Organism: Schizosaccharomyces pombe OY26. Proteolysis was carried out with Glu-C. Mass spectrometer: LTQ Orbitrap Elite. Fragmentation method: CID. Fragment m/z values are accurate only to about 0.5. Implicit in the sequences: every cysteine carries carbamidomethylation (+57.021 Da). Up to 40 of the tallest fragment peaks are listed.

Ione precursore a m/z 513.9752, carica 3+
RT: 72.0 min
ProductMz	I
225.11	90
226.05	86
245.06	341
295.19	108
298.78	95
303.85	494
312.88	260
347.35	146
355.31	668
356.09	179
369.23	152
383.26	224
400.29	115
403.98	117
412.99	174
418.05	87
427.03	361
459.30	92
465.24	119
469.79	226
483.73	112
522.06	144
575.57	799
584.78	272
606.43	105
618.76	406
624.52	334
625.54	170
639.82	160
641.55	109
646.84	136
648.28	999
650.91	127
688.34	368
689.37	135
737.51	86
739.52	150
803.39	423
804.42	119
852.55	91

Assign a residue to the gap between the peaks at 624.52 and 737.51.
Observed difference: 112.99. Matching residue: leucine or isoleucine (L/I). Residue mass: 113.08.

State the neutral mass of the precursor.
1538.904 Da; that is (m/z − 1.00728) times 3.

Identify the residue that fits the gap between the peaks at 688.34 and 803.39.
The residue mass of aspartate (D) is 115.03, which matches the gap of 115.05.

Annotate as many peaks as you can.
{"y2": 245.06, "b5++": 312.88, "a3": 355.31, "b6++": 369.23, "b3": 383.26, "b7++": 427.03, "b12+++": 465.24, "b10-H2O++": 575.57, "b5-H2O": 606.43, "b5": 624.52, "b5 13C": 625.54, "b11++": 648.28, "y6": 688.34, "y6 13C": 689.37, "b6": 737.51, "y7": 803.39, "y7 13C": 804.42, "b7": 852.55}

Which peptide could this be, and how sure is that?
RILKLIDLSDKPE
Estimated probability: 99%
Close rivals: none found

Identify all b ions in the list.
b3, b5, b6, b7, b11 and b12.

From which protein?
Clathrin light chain (clc1, Q9USP6), residues 183 to 195.